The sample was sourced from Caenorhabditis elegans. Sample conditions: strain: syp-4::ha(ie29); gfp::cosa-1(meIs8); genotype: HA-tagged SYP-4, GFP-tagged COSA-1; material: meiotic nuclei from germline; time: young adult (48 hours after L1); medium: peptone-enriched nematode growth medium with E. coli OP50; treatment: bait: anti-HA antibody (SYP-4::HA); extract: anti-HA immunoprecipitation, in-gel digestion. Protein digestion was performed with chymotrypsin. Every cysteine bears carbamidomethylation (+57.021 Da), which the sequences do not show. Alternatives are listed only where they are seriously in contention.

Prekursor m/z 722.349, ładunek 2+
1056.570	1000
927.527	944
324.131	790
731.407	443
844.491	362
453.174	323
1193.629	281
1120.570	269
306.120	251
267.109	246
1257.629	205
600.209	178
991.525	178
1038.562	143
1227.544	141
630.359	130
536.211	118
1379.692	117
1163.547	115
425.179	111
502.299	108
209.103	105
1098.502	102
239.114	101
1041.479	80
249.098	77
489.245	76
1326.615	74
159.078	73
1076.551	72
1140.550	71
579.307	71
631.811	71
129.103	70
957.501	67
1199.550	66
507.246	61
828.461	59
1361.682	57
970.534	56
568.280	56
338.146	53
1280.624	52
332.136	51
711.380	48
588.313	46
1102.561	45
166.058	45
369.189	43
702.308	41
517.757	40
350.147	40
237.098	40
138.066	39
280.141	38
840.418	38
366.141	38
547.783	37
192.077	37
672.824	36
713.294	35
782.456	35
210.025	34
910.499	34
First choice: DAHEM(+15.99)ITQREVV
Conf.: 99%
Mods: oxidation on M5
Elemental formula: C59H98N18O22S
Theoretical neutral mass: 1442.6824 Da
Explained intensity: 78%
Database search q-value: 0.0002
From protein: Mitochondrial prohibitin complex protein 1 (phb-1, Q9BKU4)
Species: Caenorhabditis elegans
Neutral mass: 1442.683 Da
Order not shown by the fragments: D1-A2
Fragment ions:
1056.570	1000 y(9)-CH4SO
927.527	944 y(8)-CH4SO
324.131	790 b(3)
731.407	443 y(6)
844.491	362 y(7)
453.174	323 b(4)
1193.629	281 y(10)-CH4SO
1120.570	269 y(9)
306.120	251 b(3)-H2O
267.109	246 internal HE
1257.629	205 y(10)
600.209	178 b(5)
991.525	178 y(8)
1038.562	143 unknown
1227.544	141 b(10)
630.359	130 y(5)
536.211	118 b(5)-CH4SO
1379.692	117 unknown
1163.547	115 b(10)-CH4SO
425.179	111 a(4)
502.299	108 y(4)
209.103	105 internal AH
1098.502	102 b(9)
239.114	101 internal HE-CO
1041.479	80 unknown
249.098	77 internal HE-H2O
489.245	76 unknown
1326.615	74 b(11)
159.078	73 a(2)
1076.551	72 unknown
1140.550	71 unknown
579.307	71 unknown
631.811	71 unknown
129.103	70 unknown
957.501	67 unknown
1199.550	66 a(10)
507.246	61 unknown
828.461	59 unknown
1361.682	57 unknown
970.534	56 unknown
568.280	56 unknown
338.146	53 internal AHE
1280.624	52 unknown
332.136	51 unknown
711.380	48 unknown
588.313	46 unknown
1102.561	45 y(9)-H2O
166.058	45 unknown
369.189	43 unknown
702.308	41 unknown
517.757	40 unknown
350.147	40 unknown
237.098	40 unknown
138.066	39 unknown
280.141	38 unknown
840.418	38 unknown
366.141	38 unknown
547.783	37 unknown
192.077	37 unknown
672.824	36 unknown
713.294	35 b(6)
782.456	35 unknown
210.025	34 unknown
910.499	34 unknown